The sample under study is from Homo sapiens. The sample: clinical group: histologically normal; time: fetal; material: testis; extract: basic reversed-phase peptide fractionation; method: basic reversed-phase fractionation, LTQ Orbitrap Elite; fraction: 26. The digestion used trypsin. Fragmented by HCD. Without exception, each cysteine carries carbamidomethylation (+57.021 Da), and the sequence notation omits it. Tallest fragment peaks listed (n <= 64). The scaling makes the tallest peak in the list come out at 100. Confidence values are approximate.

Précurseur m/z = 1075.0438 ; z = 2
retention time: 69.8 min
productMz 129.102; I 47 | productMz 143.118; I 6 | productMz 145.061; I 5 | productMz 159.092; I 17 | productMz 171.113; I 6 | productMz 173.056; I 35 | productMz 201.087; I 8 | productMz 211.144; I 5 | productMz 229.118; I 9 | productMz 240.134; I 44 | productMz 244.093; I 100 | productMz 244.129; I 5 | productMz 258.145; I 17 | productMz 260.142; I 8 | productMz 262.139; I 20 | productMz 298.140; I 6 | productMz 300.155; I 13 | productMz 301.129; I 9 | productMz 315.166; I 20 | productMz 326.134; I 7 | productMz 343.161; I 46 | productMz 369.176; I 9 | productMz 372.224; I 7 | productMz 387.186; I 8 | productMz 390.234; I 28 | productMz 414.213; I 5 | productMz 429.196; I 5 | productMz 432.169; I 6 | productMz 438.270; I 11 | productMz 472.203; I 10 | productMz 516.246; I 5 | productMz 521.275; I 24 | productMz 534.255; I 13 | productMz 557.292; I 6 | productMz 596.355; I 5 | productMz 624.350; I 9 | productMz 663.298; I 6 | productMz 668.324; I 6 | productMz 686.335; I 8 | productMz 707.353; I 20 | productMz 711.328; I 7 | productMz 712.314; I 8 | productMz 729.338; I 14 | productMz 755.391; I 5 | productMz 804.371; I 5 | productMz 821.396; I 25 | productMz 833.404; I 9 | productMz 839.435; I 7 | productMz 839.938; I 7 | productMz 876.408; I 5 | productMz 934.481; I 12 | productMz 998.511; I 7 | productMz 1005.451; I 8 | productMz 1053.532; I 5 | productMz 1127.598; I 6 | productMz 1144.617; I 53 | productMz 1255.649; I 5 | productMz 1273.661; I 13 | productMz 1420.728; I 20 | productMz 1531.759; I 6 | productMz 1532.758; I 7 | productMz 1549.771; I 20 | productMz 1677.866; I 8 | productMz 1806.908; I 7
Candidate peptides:
#1 (+43.01)-EAVEKEFEPLLNWMKDK	very strong, 99%
Monoisotopic mass: 2148.0561 Da
From protein: Endoplasmin (HSP90B1, P14625)
Order not fixed by the main ion series: P9-L10, D16-K17
Ions assigned:
129.102 y1-H2O
143.118 internal AV-CO
145.061 a1
159.092 immonium W
171.113 internal AV
173.056 b1
211.144 internal PL
229.118 internal VE
240.134 internal EK-H2O
244.093 b2
244.129 y2-H2O
258.145 internal EK
260.142 internal MK
262.139 y2
300.155 internal AVE
301.129 internal NW
315.166 a3
343.161 b3
369.176 internal EKE-H2O
372.224 y3-H2O
387.186 internal EKE
390.234 y3
414.213 internal LNW
432.169 internal NWM
438.270 internal PLLN
472.203 b4
521.275 y4
534.255 internal EKEF
624.350 internal PLLNW
707.353 y5
711.328 b6-H2O
712.314 b6-NH3
729.338 b6
755.391 internal PLLNWM
804.371 y6-NH3
821.396 y6
839.435 y13(2+)
839.938 y13(2+) isotope
876.408 b7
934.481 y7
1005.451 b8
1127.598 y9-NH3
1144.617 y9
1255.649 y10-H2O
1273.661 y10
1420.728 y11
1531.759 y12-H2O
1532.758 y12-H2O isotope
1549.771 y12
1677.866 y13
1806.908 y14